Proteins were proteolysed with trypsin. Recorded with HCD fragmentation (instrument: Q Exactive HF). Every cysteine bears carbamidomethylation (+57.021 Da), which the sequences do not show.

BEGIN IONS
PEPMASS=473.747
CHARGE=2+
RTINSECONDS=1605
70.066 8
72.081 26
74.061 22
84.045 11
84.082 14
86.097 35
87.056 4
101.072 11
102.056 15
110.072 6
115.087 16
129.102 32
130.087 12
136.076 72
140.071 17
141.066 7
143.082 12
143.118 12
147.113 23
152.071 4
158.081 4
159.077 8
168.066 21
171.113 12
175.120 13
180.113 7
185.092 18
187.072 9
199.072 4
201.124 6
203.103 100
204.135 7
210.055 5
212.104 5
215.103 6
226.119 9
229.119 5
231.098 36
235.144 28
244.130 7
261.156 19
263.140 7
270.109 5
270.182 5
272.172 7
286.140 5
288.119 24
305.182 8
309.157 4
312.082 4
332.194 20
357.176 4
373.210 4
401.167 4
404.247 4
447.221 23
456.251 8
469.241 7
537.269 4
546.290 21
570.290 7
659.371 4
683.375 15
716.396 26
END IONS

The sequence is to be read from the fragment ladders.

With m/z 473.747 and charge 2+, the precursor has a neutral mass of 945.479 Da.

y series, C-terminal residue first, counted from water plus a proton (19.018):
y1 147.113: +128.095 = K
y2 261.156: +114.043 = N
y3 332.194: +71.038 = A
y4 447.221: +115.027 = D
y5 546.290: +99.069 = V
y6 659.371: +113.081 = L/I
y7 716.396: +57.025 = G
What is left from the last y ion to MH+: 230.09 = perhaps E + T, or M + V (order unknown)

b-ion ladder, read starting at the N-terminus, from a single proton (1.007):
b2 231.098: +230.091 = perhaps E + T, or M + V (order unknown)
b3 288.119: +57.021 = G

That gives [230.091 Da]GLVDANK; these steps do not settle the rest. L is written for L/I.

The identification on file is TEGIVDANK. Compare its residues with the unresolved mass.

TE accounts for the 230.091 gap (calc. 230.090).
Peptide mass: 945.477 Da (calculated).

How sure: firm
Matched peaks: 147.11 y1+ | 261.16 y2+ | 332.19 y3+ | 447.22 y4+ | 546.29 y5+ | 659.37 y6+ | 716.40 y7+ | 231.10 b2+ | 288.12 b3+ | 129.10 y1-H2O+ | 130.09 y1-NH3+ | 244.13 y2-NH3+ | 270.11 b3-H2O+ | 74.06 a1+ | 203.10 a2+ | 143.12 GI-CO internal | 159.08 EG-CO internal | 171.11 GI internal | 187.07 EG internal | 215.10 VD internal | 270.18 GIV internal | 286.14 VDA internal | 72.08 immonium V | 84.05 immonium E-H2O | 84.08 immonium K-NH3 | 86.10 immonium L/I | 87.06 immonium N | 102.06 immonium E